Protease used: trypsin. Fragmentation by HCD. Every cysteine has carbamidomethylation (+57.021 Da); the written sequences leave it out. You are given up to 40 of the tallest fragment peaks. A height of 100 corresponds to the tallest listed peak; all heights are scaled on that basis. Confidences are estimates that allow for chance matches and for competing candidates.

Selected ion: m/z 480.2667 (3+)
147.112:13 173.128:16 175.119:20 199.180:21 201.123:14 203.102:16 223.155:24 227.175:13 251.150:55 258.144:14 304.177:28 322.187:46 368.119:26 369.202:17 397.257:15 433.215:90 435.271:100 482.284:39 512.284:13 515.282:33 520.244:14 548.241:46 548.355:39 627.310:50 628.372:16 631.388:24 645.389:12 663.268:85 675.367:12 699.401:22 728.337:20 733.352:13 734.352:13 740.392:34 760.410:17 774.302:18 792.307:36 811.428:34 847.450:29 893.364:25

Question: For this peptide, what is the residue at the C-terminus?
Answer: That is lysine (K).

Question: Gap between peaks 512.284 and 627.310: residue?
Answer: gap=115.026; residue=aspartate (D); residue mass=115.027

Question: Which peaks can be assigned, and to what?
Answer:
  147.11 y1
  258.14 b5^2+
  368.12 int(DDH)
  397.26 y3
  512.28 y4
  515.28 b5
  627.31 y5
  628.37 b6
  699.40 b7
  740.39 y6
  811.43 y7

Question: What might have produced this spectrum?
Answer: KLGESIAIDDHIK (99%)
Likely interfering peptide: HLALITEDDGNSR (3+, m/z 480.91): y1 175.12, b2 251.15, b3 322.19, y4 433.22, b4 435.27, y5 548.24, b5 548.36, y6 663.27, y7 792.31, y8 893.36